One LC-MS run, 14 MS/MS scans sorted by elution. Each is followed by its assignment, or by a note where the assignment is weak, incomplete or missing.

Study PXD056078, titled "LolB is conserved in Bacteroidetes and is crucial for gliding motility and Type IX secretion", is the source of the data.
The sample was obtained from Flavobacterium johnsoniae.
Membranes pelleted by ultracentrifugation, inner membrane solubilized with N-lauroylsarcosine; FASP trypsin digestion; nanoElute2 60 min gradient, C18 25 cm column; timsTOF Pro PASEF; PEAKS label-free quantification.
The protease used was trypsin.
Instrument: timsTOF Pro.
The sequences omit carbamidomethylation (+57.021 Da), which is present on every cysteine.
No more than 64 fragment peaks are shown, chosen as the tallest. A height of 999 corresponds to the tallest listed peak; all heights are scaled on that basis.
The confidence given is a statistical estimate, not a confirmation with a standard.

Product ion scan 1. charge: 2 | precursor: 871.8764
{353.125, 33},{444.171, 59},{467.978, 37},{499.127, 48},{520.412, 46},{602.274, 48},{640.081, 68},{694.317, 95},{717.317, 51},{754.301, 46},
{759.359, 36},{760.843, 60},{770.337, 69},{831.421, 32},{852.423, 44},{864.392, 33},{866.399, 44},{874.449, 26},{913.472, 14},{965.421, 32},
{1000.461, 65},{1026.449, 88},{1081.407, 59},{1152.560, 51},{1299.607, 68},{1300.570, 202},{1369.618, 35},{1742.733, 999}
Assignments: none made
Candidate: no confident match
Neutral mass: 1741.738 Da

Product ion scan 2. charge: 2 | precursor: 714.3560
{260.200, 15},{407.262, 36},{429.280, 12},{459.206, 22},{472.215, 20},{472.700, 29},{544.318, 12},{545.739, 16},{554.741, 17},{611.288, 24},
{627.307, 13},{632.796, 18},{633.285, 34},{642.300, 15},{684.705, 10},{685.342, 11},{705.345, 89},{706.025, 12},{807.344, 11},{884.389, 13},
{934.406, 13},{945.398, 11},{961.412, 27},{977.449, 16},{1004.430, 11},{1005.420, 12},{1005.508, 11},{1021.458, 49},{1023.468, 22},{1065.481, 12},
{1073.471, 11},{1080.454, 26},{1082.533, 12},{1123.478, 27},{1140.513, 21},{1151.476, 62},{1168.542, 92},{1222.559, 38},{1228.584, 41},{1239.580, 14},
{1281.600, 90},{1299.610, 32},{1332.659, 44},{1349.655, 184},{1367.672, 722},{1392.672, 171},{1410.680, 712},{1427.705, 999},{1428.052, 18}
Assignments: none made
Candidate: unidentified
Neutral mass: 1426.697 Da

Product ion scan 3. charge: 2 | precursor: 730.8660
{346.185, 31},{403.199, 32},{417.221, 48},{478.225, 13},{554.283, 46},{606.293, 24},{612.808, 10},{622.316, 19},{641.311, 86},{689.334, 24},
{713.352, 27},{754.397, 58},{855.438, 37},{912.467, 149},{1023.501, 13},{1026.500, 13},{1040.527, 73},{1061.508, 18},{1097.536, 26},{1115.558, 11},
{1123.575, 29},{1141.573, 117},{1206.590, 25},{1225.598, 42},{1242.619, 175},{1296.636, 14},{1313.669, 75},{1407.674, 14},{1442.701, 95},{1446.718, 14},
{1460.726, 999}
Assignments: none made
Candidate: no reliable match
Neutral mass: 1459.717 Da

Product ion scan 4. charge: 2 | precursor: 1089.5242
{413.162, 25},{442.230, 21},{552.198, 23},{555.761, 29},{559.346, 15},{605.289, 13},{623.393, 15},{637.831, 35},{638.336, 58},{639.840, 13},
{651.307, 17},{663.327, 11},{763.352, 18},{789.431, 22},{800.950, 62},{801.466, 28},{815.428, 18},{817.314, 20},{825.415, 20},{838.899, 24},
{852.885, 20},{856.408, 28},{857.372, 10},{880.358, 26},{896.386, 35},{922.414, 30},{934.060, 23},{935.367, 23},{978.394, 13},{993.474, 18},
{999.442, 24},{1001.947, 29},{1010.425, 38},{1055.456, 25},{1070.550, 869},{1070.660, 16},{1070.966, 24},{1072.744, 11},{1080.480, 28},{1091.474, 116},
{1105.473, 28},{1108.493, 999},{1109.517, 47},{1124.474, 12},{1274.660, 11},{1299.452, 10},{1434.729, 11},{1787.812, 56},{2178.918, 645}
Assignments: none made
Candidate: none found
Neutral mass: 2177.034 Da

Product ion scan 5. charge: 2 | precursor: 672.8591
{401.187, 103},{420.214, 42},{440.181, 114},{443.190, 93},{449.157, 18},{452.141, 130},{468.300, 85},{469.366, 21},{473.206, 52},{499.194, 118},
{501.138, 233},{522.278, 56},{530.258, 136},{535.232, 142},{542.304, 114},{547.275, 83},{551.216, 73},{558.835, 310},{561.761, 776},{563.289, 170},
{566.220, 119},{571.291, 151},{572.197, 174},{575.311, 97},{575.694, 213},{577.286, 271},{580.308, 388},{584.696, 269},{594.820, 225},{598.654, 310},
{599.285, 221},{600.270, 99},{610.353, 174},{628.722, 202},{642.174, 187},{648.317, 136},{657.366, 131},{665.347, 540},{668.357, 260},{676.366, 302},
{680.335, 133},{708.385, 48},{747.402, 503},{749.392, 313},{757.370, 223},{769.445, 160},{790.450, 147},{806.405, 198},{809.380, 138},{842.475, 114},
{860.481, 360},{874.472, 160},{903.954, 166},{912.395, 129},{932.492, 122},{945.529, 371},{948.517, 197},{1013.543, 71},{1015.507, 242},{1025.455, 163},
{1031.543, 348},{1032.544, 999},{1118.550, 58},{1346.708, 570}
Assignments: none made
Candidate: unassigned
Neutral mass: 1343.704 Da

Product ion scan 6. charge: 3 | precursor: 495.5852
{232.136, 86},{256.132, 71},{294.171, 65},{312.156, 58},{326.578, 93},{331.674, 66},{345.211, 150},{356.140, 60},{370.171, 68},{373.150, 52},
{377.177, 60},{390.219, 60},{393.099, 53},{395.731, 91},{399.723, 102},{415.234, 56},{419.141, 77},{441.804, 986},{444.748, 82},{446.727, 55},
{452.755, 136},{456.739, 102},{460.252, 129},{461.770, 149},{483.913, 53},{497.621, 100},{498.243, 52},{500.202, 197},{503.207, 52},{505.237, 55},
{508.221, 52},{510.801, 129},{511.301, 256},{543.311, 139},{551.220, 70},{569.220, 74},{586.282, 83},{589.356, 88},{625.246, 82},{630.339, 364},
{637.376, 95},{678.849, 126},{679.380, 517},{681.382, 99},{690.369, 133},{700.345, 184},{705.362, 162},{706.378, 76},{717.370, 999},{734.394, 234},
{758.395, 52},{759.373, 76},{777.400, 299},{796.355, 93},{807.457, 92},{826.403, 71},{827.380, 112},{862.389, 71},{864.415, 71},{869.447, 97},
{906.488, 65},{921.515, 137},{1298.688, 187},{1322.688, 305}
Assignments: y6 = 679.380; y11 = 1298.688; y8 = 921.515; y8-NH3++ = 452.755; y9++ = 510.801; y7 = 807.457; y7-NH3++ = 395.731; y6-NH3++ = 331.674
Candidate: EGDYVNKGQSLFK
Est. probability: 0.70
Neutral mass: 1483.734 Da

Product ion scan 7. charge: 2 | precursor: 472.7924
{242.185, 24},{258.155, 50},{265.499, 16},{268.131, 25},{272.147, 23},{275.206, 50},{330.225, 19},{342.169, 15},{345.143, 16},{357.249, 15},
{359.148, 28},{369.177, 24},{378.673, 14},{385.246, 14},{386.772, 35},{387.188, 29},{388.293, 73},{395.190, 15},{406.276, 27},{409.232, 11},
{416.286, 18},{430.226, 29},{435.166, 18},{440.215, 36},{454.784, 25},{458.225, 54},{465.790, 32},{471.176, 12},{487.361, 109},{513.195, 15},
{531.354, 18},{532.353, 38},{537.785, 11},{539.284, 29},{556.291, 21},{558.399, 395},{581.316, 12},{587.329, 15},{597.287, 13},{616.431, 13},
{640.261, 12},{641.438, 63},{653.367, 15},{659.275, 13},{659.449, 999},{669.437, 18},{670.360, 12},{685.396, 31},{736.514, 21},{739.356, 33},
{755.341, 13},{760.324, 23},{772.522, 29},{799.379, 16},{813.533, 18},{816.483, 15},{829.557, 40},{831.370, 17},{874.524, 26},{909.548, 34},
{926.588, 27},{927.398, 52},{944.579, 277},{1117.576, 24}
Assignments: none made
Candidate: none found
Neutral mass: 943.570 Da

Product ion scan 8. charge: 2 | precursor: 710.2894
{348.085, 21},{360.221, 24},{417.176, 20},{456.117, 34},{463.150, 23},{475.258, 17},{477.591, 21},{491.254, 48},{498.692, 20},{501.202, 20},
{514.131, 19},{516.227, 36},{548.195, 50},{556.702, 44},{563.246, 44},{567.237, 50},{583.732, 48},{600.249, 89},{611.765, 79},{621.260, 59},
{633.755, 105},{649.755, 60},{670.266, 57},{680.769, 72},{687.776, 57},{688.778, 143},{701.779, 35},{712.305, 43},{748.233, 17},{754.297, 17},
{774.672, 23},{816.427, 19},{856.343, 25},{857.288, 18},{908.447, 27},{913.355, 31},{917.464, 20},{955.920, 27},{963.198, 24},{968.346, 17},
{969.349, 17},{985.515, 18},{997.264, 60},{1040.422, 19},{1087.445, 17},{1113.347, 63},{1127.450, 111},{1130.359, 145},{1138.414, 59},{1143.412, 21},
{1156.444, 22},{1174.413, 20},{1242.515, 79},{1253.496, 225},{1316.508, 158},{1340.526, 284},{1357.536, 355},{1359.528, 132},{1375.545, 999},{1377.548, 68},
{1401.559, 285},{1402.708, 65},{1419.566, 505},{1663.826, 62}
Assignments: none made
Candidate: no confident match
Neutral mass: 1418.564 Da

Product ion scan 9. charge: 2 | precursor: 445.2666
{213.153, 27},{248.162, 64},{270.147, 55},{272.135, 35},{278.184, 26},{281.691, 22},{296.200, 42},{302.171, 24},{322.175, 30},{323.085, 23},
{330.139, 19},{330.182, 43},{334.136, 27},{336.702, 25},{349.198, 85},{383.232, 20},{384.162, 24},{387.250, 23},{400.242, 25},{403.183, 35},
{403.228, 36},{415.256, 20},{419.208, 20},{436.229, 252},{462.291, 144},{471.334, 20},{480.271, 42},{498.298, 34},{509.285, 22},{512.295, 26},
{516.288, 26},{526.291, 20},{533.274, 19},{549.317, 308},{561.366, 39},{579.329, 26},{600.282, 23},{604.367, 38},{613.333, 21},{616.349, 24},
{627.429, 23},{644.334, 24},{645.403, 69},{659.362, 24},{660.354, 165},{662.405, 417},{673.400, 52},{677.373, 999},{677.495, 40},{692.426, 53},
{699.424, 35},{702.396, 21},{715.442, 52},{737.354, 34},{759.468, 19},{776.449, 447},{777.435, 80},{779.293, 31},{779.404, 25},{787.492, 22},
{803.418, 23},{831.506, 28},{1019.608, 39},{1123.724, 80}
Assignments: y5 = 677.373; y6 = 776.449; y4 = 549.317; y3 = 436.229; y5-NH3 = 660.354; y2-NH3 = 272.135; y3-NH3 = 419.208
Candidate: IVQLFNR
Est. probability: 0.90
Molecular formula: C41H68N12O10; Neutral mass: 888.519 Da; Residues whose order the peaks leave open: F5-R7

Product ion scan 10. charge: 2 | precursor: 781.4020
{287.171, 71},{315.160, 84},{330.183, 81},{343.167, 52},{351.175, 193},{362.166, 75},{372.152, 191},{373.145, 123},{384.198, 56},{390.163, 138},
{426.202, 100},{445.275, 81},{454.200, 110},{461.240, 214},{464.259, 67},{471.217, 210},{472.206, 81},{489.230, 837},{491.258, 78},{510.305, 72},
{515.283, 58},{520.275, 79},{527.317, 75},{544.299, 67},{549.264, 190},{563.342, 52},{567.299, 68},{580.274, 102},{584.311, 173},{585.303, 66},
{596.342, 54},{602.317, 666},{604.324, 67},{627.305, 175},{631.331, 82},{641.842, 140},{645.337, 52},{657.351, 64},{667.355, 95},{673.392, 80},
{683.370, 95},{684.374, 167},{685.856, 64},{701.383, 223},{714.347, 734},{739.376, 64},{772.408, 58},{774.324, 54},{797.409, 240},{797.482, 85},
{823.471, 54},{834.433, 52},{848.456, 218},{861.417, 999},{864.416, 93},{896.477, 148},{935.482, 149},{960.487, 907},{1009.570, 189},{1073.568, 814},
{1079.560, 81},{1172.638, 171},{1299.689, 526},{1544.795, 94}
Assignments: none made
Candidate: no reliable match
Neutral mass: 1560.789 Da

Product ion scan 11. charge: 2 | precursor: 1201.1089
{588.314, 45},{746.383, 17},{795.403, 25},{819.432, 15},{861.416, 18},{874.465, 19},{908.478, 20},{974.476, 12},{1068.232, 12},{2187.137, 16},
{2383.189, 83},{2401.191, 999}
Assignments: none made
Candidate: unknown
Neutral mass: 2400.203 Da

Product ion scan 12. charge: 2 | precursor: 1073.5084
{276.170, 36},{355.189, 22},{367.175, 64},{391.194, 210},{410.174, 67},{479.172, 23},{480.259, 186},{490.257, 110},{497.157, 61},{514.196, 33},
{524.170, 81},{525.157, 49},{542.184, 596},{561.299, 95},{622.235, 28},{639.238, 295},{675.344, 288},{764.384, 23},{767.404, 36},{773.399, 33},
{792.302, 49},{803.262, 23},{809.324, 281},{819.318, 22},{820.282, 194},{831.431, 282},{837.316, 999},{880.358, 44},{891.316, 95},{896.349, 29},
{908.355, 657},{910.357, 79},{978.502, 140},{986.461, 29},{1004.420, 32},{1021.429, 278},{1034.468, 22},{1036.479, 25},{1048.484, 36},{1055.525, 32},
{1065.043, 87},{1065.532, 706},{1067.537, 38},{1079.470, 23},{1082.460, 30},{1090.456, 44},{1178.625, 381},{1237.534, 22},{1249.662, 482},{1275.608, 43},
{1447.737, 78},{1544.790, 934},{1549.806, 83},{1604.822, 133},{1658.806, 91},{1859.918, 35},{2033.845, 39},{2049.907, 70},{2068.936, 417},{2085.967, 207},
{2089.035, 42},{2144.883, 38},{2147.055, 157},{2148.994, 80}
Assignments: none made
Candidate: unknown
Neutral mass: 2145.002 Da

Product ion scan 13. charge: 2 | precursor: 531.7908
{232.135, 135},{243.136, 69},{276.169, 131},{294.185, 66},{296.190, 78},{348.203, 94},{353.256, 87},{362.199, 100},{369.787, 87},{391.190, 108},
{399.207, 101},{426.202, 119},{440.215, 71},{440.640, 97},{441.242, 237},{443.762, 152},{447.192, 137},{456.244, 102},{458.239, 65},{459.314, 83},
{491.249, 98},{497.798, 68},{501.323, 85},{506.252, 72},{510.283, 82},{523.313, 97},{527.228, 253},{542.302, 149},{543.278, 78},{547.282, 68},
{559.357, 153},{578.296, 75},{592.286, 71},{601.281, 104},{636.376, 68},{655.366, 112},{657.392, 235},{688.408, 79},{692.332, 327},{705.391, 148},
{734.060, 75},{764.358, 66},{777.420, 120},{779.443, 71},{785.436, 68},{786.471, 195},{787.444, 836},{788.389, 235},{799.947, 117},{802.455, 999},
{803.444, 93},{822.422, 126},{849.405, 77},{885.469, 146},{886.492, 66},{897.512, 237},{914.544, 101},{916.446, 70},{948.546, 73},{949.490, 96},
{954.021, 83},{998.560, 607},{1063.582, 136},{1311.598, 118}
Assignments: none made
Candidate: not identified
Neutral mass: 1061.567 Da

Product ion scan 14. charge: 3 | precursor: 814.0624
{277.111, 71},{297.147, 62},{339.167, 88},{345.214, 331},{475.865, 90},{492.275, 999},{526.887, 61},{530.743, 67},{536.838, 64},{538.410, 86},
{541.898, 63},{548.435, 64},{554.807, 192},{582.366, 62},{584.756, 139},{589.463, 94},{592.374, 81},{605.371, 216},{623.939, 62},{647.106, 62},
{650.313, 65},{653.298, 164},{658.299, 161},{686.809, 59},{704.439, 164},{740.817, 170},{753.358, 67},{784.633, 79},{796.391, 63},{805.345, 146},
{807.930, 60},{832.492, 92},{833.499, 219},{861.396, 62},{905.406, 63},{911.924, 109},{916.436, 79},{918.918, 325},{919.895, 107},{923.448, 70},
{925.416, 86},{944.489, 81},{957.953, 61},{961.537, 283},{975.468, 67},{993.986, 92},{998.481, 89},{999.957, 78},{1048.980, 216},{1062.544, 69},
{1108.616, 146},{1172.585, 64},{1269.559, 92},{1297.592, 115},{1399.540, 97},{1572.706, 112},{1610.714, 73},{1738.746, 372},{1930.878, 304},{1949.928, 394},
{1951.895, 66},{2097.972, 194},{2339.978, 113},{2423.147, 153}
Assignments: none made
Candidate: unknown
Neutral mass: 2439.165 Da